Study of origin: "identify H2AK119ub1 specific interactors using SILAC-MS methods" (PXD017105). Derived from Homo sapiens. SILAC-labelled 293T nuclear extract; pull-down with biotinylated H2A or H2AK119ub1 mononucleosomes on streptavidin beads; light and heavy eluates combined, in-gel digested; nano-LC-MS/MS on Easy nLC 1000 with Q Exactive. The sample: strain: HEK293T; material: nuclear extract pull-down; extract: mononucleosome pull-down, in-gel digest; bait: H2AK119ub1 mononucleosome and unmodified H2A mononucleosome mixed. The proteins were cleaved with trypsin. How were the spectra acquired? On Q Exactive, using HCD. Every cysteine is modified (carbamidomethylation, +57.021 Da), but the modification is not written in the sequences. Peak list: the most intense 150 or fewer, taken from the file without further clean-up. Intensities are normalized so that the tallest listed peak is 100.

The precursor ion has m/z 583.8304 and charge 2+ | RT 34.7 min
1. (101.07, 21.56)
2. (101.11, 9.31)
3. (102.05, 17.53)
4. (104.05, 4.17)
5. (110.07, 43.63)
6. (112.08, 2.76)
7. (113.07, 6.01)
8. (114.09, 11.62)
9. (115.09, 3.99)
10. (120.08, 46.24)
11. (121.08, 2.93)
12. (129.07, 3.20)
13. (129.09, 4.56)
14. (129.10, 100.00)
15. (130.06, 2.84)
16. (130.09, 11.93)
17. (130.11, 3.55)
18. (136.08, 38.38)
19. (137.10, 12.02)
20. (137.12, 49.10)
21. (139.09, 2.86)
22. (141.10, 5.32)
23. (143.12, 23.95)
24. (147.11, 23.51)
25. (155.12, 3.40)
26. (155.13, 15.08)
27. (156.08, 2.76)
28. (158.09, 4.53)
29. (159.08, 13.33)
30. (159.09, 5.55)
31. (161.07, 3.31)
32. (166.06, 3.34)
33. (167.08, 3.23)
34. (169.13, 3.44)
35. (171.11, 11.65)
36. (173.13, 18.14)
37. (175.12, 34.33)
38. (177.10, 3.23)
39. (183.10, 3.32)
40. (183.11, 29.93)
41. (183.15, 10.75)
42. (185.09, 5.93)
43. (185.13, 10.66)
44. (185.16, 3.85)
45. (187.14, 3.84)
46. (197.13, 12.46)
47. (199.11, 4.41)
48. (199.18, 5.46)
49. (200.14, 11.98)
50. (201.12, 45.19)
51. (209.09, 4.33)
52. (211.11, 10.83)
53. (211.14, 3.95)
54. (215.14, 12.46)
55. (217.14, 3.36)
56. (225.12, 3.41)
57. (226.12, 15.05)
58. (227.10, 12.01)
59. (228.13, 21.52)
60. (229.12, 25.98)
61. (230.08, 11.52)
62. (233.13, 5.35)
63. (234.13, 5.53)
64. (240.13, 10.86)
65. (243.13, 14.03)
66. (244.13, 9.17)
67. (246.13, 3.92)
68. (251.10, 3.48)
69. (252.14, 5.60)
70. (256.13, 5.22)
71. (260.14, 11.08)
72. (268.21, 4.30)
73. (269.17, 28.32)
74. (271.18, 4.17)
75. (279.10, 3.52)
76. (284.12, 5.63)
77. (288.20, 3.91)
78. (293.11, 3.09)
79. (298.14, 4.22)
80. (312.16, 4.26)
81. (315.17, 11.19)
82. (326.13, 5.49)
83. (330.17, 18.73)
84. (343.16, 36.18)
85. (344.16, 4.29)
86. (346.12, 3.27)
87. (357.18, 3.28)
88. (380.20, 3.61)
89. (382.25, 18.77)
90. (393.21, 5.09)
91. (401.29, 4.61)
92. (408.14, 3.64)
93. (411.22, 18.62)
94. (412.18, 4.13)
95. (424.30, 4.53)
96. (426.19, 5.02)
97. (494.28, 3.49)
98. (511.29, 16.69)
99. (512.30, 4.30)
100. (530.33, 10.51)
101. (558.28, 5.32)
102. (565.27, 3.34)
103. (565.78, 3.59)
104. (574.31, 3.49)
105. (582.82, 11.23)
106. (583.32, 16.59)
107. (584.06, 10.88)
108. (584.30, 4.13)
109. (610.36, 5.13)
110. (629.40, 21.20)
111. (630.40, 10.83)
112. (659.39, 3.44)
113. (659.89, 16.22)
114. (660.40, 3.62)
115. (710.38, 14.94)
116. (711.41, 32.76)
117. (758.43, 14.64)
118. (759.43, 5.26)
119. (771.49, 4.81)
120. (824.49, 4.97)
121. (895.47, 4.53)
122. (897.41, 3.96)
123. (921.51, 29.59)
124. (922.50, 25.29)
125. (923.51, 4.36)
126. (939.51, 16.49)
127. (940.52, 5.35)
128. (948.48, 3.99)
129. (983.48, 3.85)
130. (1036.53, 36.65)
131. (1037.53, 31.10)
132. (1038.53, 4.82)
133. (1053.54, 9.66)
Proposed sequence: INDITVEINK[+8.0142]
Match probability: 0.99
Alternatives: none in contention
PTMs: a heavy SILAC label on K10; Precursor mass error: +2.4 ppm; Bond coverage: 8 of 9; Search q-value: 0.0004; Source protein: N-acetyltransferase ESCO1 (ESCO1, Q5FWF5); Organism: Homo sapiens; Stretches of unproven order: I1-N2
Annotation: E immonium 102.05 | y1-H2O 137.12 | y1 155.13 | a2 200.14 | b2-NH3 211.11 | b2 228.13 | y2-NH3 252.14 | y2 269.17 | internal DIT-H2O 312.16 | a3 315.17 | b3-NH3 326.13 | internal DIT 330.17 | b3 343.16 | b3 M+1 344.16 | y3 382.25 | y4 511.29 | y4 M+1 512.30 | y5 610.36 | y6 711.41 | y7 824.49 | y8-H2O 921.51 | y8-NH3 922.50 | y8-NH3 M+1 923.51 | y9-NH3 1036.53 | y9-NH3 M+1 1037.53 | y9-NH3 M+2 1038.53